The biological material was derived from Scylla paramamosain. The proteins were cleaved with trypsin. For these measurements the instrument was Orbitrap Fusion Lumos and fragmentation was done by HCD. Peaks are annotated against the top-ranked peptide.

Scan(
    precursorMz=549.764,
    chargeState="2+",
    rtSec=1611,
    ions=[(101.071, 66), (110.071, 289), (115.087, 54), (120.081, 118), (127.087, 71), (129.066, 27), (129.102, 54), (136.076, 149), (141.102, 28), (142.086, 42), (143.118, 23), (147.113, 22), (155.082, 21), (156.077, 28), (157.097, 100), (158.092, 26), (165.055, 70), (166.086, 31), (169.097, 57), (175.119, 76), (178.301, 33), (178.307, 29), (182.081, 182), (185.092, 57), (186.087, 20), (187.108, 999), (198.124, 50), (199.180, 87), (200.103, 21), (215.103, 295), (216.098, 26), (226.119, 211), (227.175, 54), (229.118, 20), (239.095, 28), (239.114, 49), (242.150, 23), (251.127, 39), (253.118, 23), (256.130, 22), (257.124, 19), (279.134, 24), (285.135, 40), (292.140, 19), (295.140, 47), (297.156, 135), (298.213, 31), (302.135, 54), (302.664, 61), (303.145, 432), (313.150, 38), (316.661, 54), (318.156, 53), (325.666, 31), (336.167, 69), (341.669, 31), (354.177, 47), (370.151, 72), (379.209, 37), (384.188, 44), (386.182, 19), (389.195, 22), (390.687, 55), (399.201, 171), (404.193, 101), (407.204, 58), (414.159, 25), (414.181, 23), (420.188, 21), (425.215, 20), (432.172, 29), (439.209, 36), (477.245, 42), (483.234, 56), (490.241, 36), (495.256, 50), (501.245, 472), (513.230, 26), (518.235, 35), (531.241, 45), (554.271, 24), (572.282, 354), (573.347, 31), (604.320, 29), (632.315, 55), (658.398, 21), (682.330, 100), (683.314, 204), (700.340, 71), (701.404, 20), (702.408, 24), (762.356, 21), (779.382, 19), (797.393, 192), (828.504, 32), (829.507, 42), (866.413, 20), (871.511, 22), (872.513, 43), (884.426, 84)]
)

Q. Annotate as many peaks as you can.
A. 166.086 = y1 | 303.145 = y2 | 404.193 = y3 | 501.245 = y4 | 572.282 = y5 | 700.340 = y6 | 797.393 = y7 | 399.201 = y7 2+ | 884.426 = y8 | 215.103 = b2 | 302.135 = b3 | 285.135 = y2-H2O | 386.182 = y3-H2O | 483.234 = y4-H2O | 554.271 = y5-H2O | 682.330 = y6-H2O | 683.314 = y6-NH3 | 341.669 = y6-H2O 2+ | 779.382 = y7-H2O | 390.687 = y7-NH3 2+ | 866.413 = y8-H2O | 187.108 = a2 | 141.102 = int. AP-CO | 157.097 = int. SP-CO | 169.097 = int. AP | 185.092 = int. SP | 198.124 = int. PQ-CO | 200.103 = int. QA | 226.119 = int. PQ | 239.114 = int. TH | 295.140 = int. SPQ-H2O | 297.156 = int. PQA | 313.150 = int. SPQ | 318.156 = int. PTH-H2O | 336.167 = int. PTH | 384.188 = int. SPQA | 407.204 = int. APTH | 495.256 = int. PQAPT | 632.315 = int. PQAPTH | 101.071 = imm. Q | 110.071 = imm. H | 120.081 = imm. F

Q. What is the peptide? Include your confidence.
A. DVSPQAPTHF
Confidence: secure, 99%

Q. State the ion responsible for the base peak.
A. m/z 187.108 is due to a2, that is, the first 2 residues (DV), charge 1+, minus CO.